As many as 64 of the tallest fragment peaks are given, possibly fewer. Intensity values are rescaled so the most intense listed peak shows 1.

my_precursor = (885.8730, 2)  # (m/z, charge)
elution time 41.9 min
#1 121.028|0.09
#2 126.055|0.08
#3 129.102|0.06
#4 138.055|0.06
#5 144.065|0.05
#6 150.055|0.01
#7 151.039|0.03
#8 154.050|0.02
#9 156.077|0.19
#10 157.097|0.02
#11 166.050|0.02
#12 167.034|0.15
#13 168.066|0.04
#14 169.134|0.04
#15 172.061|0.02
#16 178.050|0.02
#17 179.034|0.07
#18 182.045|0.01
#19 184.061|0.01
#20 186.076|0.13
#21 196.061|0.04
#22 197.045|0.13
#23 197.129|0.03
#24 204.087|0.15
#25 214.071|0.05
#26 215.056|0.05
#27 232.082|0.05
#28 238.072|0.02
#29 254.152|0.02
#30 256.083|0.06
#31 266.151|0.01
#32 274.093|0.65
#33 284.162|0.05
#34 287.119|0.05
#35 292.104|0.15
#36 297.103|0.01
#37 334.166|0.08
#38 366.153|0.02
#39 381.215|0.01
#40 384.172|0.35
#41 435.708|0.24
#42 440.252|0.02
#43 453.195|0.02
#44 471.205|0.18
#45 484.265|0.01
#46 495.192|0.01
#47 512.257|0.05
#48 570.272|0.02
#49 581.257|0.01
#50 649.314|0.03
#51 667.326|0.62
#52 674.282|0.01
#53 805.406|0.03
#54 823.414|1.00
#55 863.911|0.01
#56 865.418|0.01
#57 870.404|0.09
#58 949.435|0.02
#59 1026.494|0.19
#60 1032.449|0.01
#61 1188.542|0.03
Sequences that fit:
1. GVPVS[Glycan:O-HexNAc1Hex1NeuAc2]PMH - highly likely
Formula: C72H115N13O36S | Error: +1.5 ppm | Matched intensity: 74% | Bonds covered: 6 of 7 | From protein: Mucin-5AC (MUC5AC, P98088) | Protein's organism: Homo sapiens
Peak annotations:
#1 121.028|0.09 <n/a>
#2 126.055|0.08 <n/a>
#3 129.102|0.06 <a(2)>
#4 138.055|0.06 <oxonium HexNAc fragment>
#5 144.065|0.05 <oxonium HexNAc fragment>
#6 150.055|0.01 <n/a>
#7 151.039|0.03 <n/a>
#8 154.050|0.02 <n/a>
#9 156.077|0.19 <y(1)>
#10 157.097|0.02 <b(2)>
#11 166.050|0.02 <n/a>
#12 167.034|0.15 <n/a>
#13 168.066|0.04 <oxonium HexNAc-2H2O>
#14 169.134|0.04 <int. VP-CO>
#15 172.061|0.02 <n/a>
#16 178.050|0.02 <n/a>
#17 179.034|0.07 <n/a>
#18 182.045|0.01 <n/a>
#19 184.061|0.01 <n/a>
#20 186.076|0.13 <oxonium HexNAc-H2O>
#21 196.061|0.04 <n/a>
#22 197.045|0.13 <n/a>
#23 197.129|0.03 <int. VP>
#24 204.087|0.15 <oxonium HexNAc>
#25 214.071|0.05 <n/a>
#26 215.056|0.05 <n/a>
#27 232.082|0.05 <n/a>
#28 238.072|0.02 <n/a>
#29 254.152|0.02 <b(3)>
#30 256.083|0.06 <n/a>
#31 266.151|0.01 <int. PVS-H2O>
#32 274.093|0.65 <oxonium NeuAc-H2O>
#33 284.162|0.05 <int. PVS>
#34 287.119|0.05 <y(2)>
#35 292.104|0.15 <oxonium NeuAc>
#36 297.103|0.01 <n/a>
#37 334.166|0.08 <y(6)++>
#38 366.153|0.02 <n/a>
#39 381.215|0.01 <int. PVSP>
#40 384.172|0.35 <y(3)>
#41 435.708|0.24 <n/a>
#42 440.252|0.02 <b(5)>
#43 453.195|0.02 <y(4)-H2O>
#44 471.205|0.18 <y(4)>
#45 484.265|0.01 <n/a>
#46 495.192|0.01 <n/a>
#47 512.257|0.05 <int. PVSPM>
#48 570.272|0.02 <y(5)>
#49 581.257|0.01 <n/a>
#50 649.314|0.03 <y(6)-H2O>
#51 667.326|0.62 <y(6)>
#52 674.282|0.01 <n/a>
#53 805.406|0.03 <n/a>
#54 823.414|1.00 <Y0>
#55 863.911|0.01 <n/a>
#56 865.418|0.01 <n/a>
#57 870.404|0.09 <n/a>
#58 949.435|0.02 <n/a>
#59 1026.494|0.19 <Y1>
#60 1032.449|0.01 <n/a>
#61 1188.542|0.03 <n/a>

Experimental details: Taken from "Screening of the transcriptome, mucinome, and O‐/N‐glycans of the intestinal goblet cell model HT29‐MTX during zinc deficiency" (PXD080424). Sample from Homo sapiens. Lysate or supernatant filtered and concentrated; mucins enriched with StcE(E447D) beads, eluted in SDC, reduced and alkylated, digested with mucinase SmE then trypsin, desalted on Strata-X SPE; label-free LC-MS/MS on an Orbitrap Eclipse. Protease used: trypsin. Spectra from Orbitrap Eclipse, fragmentation method HCD.